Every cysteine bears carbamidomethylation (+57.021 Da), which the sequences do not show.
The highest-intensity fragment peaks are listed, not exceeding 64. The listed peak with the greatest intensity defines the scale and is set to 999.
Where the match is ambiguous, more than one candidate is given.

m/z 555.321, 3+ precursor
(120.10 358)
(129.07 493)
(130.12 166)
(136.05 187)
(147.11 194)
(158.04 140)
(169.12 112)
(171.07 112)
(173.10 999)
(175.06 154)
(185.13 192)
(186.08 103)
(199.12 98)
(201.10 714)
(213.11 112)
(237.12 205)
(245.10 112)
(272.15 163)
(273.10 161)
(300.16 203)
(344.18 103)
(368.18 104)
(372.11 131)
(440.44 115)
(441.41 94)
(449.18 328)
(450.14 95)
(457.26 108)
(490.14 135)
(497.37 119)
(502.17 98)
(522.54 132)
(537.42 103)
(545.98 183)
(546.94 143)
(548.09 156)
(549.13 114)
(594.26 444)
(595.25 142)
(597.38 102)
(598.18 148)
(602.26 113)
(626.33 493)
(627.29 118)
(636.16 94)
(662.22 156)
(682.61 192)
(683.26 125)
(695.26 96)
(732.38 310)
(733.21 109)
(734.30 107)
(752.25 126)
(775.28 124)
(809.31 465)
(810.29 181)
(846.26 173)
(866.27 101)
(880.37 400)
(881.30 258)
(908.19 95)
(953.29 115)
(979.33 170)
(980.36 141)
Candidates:
1) TVVLGSGAVAGGTPPKPR, confident, 99%
PTMs: none
Chemical formula: C73H126N22O22
Intensity explained: 47%
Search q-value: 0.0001
Neutral mass: 1662.941 Da
Order not shown by the fragments: T1-V2, G5-A8, P15-P17
What each peak is:
158.04,y1-NH3+
173.10,a2+
175.06,y1+
201.10,b2+
272.15,y2+ or a3+
300.16,b3+
490.14,y10++
497.37,y4+
594.26,y5+
595.25,y5+ M+1
626.33,y14++
683.26,y15++
695.26,y6+
732.38,y16++
752.25,y7+
809.31,y8+
810.29,y8+ M+1
880.37,y9+
881.30,y9+ M+1
979.33,y10+

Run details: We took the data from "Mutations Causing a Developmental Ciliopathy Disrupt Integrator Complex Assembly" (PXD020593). The study covers Drosophila melanogaster and Homo sapiens. Sample details: strain: S2. The protein sample was treated with trypsin for digestion. Note that the instrument was Orbitrap Fusion. Expect fragment mass errors of up to 0.5 m/z.